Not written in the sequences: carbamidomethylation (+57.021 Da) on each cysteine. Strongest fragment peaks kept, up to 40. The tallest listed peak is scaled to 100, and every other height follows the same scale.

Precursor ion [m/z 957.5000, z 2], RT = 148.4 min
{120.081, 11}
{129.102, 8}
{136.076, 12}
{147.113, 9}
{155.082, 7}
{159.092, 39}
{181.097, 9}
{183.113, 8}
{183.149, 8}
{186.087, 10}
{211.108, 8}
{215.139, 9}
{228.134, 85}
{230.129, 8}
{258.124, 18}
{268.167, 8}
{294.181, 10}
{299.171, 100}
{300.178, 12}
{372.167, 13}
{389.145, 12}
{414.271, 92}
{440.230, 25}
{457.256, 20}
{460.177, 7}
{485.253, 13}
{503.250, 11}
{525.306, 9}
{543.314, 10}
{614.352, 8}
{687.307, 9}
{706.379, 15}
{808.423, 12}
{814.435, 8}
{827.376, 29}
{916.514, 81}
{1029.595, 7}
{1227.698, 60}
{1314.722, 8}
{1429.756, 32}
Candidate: INAWN(deam)SPTLPIYEPGLK (prob. 0.99)
Formula: C90H136N20O26
Calculated monoisotopic mass: 1912.9935 Da
Backbone bonds with an ion: 11 of 16
Neutral mass: 1912.985 Da
Stretches of unproven order: I1-N2, P7-T8, P10-I11, P14-L16
Explained peaks:
147.11	y1+
414.27	y4+
543.31	y5+
706.38	y6+
916.51	y8+
1029.60	y9+
1227.70	y11+
614.35	y11++
1314.72	y12+
1429.76	y13+
808.42	y14++
228.13	b2+
299.17	b3+
485.25	b4+
687.31	b6+
129.10	y1-H2O+
525.31	y5-H2O+
211.11	b2-NH3+
457.26	a4+
155.08	internal PG
186.09	internal NA
215.14	internal TL
230.13	internal AW-CO
258.12	internal AW
268.17	internal PGL
372.17	internal NAW
389.15	internal WN(deam)S
503.25	internal PIYE
136.08	imm Y
159.09	imm W

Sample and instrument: The material is from Homo sapiens. Sample details: material: prostate tissue, FFPE radical prostatectomy; method: Super-SILAC spike-in standard, Q Exactive; extract: whole cell protein extract, FASP digest, SAX fractionation. Proteolytic enzyme: trypsin. Fragmentation type: HCD.